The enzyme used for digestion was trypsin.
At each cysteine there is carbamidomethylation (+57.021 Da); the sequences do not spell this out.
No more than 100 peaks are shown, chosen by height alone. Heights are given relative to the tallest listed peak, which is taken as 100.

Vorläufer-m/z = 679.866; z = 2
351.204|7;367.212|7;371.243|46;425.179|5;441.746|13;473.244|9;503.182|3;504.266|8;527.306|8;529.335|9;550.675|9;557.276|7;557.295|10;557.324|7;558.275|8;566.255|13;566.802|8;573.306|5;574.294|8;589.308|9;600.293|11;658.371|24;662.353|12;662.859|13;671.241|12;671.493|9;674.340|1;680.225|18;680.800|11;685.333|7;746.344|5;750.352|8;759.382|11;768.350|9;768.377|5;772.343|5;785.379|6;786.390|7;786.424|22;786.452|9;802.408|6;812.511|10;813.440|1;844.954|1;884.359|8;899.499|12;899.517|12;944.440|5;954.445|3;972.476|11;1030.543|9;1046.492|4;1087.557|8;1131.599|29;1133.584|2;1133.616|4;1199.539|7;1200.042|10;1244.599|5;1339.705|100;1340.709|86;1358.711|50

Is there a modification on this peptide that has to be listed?
No modification to report.

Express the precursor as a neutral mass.
Taking the proton mass 1.00728 off the m/z and then multiplying by 2 gives 1357.717 Da.

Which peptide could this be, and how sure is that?
* QVTMLQTWPVR [99%]

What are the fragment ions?
371.243 is y3+, 441.746 is y7-NH3++, 557.295 is y9-H2O++, 557.324 is y4+, 573.306 is b5+, 658.371 is y5+, 785.379 is b7-NH3+, 786.424 is y6+, 802.408 is b7+, 899.517 is y7+, 1030.543 is y8+, 1131.599 is y9+